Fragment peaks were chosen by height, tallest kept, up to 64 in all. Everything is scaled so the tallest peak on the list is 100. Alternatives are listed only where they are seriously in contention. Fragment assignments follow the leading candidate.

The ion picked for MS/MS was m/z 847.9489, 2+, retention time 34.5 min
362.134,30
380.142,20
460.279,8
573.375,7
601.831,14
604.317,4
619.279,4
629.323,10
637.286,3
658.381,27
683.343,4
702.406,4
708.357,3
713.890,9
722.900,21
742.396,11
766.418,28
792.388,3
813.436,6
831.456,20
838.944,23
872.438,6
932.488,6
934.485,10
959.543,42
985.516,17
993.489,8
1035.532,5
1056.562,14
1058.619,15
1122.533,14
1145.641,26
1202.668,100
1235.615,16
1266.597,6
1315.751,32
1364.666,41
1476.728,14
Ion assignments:
362.134  b3-H2O
380.142  b3
460.279  y4
601.831  y11++
619.279  b6-H2O
637.286  b6
658.381  y12++
702.406  y6
713.890  y13-H2O++
722.900  y13++
766.418  y14++
813.436  y7-H2O
831.456  y7
838.944  prec-H2O++
959.543  y8
993.489  b9
1058.619  y9
1122.533  b10
1145.641  y10
1202.668  y11
1235.615  b11
1315.751  y12
1364.666  b12
Possible peptides:
* YSELGSVKEELELAK 99%
PTMs: none
Chemical formula: C75H123N17O27
Theoretical neutral mass: 1693.8774 Da
Error: +3.4 ppm
Share of listed intensity explained: 81%
Bonds covered: 12 of 14
Observed mass: 1693.883 Da

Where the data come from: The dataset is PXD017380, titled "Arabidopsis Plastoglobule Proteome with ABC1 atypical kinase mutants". Source organism: Arabidopsis thaliana. Conditions of this sample: strain: Col-0; time: 2.5 weeks growth; medium: soil, 16 hour photoperiod. enzyme=trypsin. The instrument used was Q Exactive.